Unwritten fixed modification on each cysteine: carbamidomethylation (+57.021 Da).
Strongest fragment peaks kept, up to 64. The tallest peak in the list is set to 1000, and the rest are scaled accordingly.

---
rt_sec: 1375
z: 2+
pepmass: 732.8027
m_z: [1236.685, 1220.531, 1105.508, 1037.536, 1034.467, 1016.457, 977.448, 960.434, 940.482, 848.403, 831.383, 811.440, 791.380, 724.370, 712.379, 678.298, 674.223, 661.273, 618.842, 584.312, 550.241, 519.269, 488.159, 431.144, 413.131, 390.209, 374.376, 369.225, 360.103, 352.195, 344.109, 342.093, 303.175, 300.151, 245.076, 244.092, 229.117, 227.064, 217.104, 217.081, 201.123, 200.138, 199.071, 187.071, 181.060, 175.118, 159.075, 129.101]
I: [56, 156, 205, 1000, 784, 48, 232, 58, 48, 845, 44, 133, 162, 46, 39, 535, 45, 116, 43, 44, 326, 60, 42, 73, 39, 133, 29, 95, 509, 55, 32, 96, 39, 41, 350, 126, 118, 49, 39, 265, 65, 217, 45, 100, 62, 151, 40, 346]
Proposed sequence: DEDAGEGIQCSQR (prob. 0.99)
Modified residues: only the fixed ones | Calculated monoisotopic mass: 1463.5947 Da | Mass error: -2.6 ppm | Share of listed intensity explained: 67% | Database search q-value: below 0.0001 | Source protein: Endosomal/lysosomal proton channel TMEM175 (TMEM175, Q9BSA9) | Protein positions: 23-35 | Taxon: Homo sapiens | Order not shown by the fragments: D1-E2
Explained peaks: 848.40 = y7, 1034.47 = y9, 678.30 = y5, 360.10 = b3, 245.08 = b2, 550.24 = y4, 217.08 = a2, 977.45 = y8, 1105.51 = y10, 791.38 = y6, 1220.53 = y11, 175.12 = y1, 390.21 = y3, 244.09 = internal-DAG, 661.27 = y5-NH3, 187.07 = internal-DA, 342.09 = b3-H2O, 431.14 = b4, 227.06 = b2-H2O, 1016.46 = y9-H2O, 674.22 = b7, 831.38 = y7-NH3, 488.16 = b5, 159.08 = internal-DA-CO, 413.13 = b4-H2O, 303.18 = y2

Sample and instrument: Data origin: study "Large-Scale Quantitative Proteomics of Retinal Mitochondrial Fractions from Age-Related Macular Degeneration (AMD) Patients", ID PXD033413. Sample organism: Homo sapiens. Sample details: material: retinal pigment epithelium, organelle-enriched fraction; clinical group: early AMD (Minnesota Grading System stage 2). Peptides were generated by digestion with trypsin. Instrument: Orbitrap Fusion Lumos.